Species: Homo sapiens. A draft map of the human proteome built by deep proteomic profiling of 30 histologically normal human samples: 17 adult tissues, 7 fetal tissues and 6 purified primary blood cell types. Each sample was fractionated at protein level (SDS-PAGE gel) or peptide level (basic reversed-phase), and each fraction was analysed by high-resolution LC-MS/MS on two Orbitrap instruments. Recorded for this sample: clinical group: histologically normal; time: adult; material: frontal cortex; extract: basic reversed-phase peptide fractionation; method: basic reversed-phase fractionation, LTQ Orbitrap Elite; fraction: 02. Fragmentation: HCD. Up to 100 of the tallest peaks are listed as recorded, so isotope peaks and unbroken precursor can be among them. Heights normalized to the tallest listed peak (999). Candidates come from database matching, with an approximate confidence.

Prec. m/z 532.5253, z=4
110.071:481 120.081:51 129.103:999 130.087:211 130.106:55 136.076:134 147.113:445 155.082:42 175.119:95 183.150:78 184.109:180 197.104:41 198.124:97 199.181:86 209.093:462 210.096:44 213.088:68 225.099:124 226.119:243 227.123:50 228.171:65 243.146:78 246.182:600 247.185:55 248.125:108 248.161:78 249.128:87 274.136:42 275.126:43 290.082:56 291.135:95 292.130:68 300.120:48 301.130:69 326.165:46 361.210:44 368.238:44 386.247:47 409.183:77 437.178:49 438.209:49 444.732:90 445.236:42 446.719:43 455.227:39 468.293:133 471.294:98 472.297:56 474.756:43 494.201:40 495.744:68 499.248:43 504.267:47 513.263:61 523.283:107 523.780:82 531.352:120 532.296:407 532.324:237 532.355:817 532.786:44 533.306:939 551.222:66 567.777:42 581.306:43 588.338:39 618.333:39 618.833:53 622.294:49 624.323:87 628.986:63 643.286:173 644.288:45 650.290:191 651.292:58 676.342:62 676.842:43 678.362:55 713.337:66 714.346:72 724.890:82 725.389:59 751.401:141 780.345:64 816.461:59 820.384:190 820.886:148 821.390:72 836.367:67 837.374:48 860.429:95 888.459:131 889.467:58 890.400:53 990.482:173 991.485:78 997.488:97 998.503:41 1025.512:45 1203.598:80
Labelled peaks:
110.071  immonium H
129.103  y1-H2O
130.087  y1-NH3
130.106  y1-H2O+i
136.076  immonium Y
147.113  y1
226.119  b2-NH3
227.123  b2-NH3+i
228.171  y2-H2O
243.146  b2
246.182  y2
247.185  y2+i
300.120  PDS internal
361.210  y3
437.178  PDSH internal
438.209  b9-NH3²⁺
444.732  y7²⁺
445.236  y7²⁺+i
446.719  b9²⁺
455.227  b4
494.201  PDSHG internal
513.263  y8²⁺
551.222  PDSHGG internal
588.338  y5
618.333  y10²⁺
618.833  y10²⁺+i
628.986  y17³⁺
724.890  y13²⁺
725.389  y13²⁺+i
751.401  y6
888.459  y7
889.467  y7+i
1025.512  y8
First choice: NKPDSHGGVPIHHYQVDVK
Posterior probability: 99%
Runners-up: none close
PTMs: none | Theoretical neutral mass: 2126.0657 Da | Mass error: +3.0 ppm | Share of listed intensity explained: 38% | Protein: Neural cell adhesion molecule 2 (NCAM2, O15394) | Residues: 517-535 | Organism: Homo sapiens | Order not shown by the fragments: N1-K2, P3-D4, S5-H6, G7-V9, P10-I11, Q15-V16